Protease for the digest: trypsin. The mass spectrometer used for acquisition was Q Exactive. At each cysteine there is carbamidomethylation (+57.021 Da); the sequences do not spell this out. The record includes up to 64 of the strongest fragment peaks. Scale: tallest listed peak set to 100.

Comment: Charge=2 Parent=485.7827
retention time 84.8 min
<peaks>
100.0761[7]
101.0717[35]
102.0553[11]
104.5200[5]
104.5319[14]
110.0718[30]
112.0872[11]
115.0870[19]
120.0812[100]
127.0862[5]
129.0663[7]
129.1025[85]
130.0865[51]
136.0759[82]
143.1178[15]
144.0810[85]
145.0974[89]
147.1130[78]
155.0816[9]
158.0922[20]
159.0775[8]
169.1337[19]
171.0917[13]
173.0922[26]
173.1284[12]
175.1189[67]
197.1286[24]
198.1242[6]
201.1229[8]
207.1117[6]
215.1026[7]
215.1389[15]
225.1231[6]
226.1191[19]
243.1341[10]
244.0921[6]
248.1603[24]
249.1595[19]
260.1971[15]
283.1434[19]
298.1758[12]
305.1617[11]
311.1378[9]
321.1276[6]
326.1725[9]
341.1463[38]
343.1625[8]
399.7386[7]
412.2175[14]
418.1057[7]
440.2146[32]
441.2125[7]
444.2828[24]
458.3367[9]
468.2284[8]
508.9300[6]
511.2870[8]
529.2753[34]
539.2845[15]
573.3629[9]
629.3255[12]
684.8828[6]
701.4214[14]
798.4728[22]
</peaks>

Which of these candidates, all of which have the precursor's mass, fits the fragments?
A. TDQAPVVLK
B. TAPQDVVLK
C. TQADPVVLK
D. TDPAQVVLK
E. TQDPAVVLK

B = TAPQDVVLK. Looking at matched b and y ions, we get 3 for A, 8 for B, 3 for C, 3 for D and 3 for E.

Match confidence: 99%
Matched peaks:
101.0717 immonium Q
129.1025 y1-H2O
130.0865 y1-NH3
145.0974 a2
147.1130 y1
155.0816 b2-H2O
173.0922 b2
260.1971 y2
341.1463 internal-PQD
343.1625 internal-QDV
399.7386 y7(2+)
440.2146 internal-PQDV
458.3367 y4
539.2845 internal-PQDVV
573.3629 y5
701.4214 y6
798.4728 y7